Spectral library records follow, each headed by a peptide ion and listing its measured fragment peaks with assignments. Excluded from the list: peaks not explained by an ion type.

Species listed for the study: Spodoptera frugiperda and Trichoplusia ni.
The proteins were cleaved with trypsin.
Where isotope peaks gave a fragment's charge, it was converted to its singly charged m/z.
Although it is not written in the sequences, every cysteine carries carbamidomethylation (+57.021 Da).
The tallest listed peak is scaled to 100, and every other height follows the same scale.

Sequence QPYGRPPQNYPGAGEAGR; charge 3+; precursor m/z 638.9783
127.087=4 <internal PG-28>
136.076=63 <Y immonium>
155.081=7 <internal PG>
158.092=4 <y1-17>
175.119=13 <y1>
208.108=29 <b2-18>
226.118=5 <b2>
303.178=14 <y3>
377.193=5 <internal YGR>
437.215=6 <internal PPQN>
510.754=4 <b9-18(2+)>
560.280=8 <y6>
585.278=23 <b5-17>
600.277=4 <y7-17>
617.300=26 <y7>
697.330=4 <y8-17>
699.354=4 <b6>
714.353=100 <y8>
796.410=3 <b7>
877.416=4 <y9>
907.441=10 <b8-17>
991.458=4 <y10>
1021.485=31 <b9-17>
1038.520=9 <b9>
1184.553=9 <b10-17>
1313.623=12 <y13>
1526.746=10 <y15>
1689.807=52 <y16>
1786.866=5 <y17>
Match probability: 99%

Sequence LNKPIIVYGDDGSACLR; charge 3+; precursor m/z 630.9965
136.076=100 <Y immonium>
175.119=28 <y1>
228.135=6 <b2>
288.203=6 <y2>
324.226=31 <internal PII>
336.119=6 <internal YGD>
423.294=9 <internal PIIV>
448.234=12 <y3>
452.327=5 <internal KPII>
519.271=19 <y4>
566.367=10 <b5>
606.304=13 <y5>
663.324=47 <y6>
679.451=15 <b6>
778.352=25 <y7>
778.517=8 <b7>
893.378=13 <y8>
950.398=37 <y9>
1113.461=18 <y10>
Match probability: 99%

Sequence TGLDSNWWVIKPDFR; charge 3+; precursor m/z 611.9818
120.081=27 <F immonium>
131.082=18 <a2>
143.118=14 <internal GL-28>
158.092=4 <y1-17>
159.076=32 <b2>
159.092=26 <W immonium>
171.113=6 <internal GL>
175.119=23 <y1>
185.165=13 <internal VI-28>
201.123=7 <internal LD-28>
202.082=4 <internal SN>
213.159=6 <internal VI>
229.118=8 <internal LD>
242.186=4 <internal IK>
272.158=6 <b3>
317.110=8 <internal DSN>
322.187=100 <y2>
373.169=4 <internal WW>
388.161=4 <internal SNW>
503.185=6 <internal DSNW>
534.267=30 <y4>
662.362=19 <y5>
775.445=35 <y6>
874.514=37 <y7>
1060.595=33 <y8>
Match probability: 99%